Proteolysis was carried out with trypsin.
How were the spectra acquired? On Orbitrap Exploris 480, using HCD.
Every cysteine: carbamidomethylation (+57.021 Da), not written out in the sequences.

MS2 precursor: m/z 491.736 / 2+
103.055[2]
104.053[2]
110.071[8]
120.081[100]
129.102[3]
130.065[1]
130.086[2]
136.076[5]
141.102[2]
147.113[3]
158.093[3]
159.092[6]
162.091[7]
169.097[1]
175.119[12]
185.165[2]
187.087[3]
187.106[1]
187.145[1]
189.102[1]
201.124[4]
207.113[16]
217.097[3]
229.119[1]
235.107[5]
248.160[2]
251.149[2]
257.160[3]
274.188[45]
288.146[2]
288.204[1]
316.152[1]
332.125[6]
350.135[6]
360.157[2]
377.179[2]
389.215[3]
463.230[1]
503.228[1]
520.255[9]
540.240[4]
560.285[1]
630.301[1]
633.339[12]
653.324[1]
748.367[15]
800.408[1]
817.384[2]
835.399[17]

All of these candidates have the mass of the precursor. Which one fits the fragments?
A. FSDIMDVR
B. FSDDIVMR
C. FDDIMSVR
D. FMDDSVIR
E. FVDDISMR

Answer A: FSDIMDVR. Matches among the b and y ions: 9 for A, 6 for B, 3 for C, 3 for D and 2 for E.

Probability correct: 99%
Fragment matches:
mz,ion
175.119,y1
274.188,y2
389.215,y3
520.255,y4
633.339,y5
748.367,y6
835.399,y7
235.107,b2
350.135,b3
158.093,y1-NH3
257.160,y2-NH3
503.228,y4-NH3
817.384,y7-H2O
217.097,b2-H2O
332.125,b3-H2O
207.113,a2
201.124,internal DI-CO
229.119,internal DI
316.152,internal SDI
360.157,internal DIM
104.053,Imm-M
120.081,Imm-F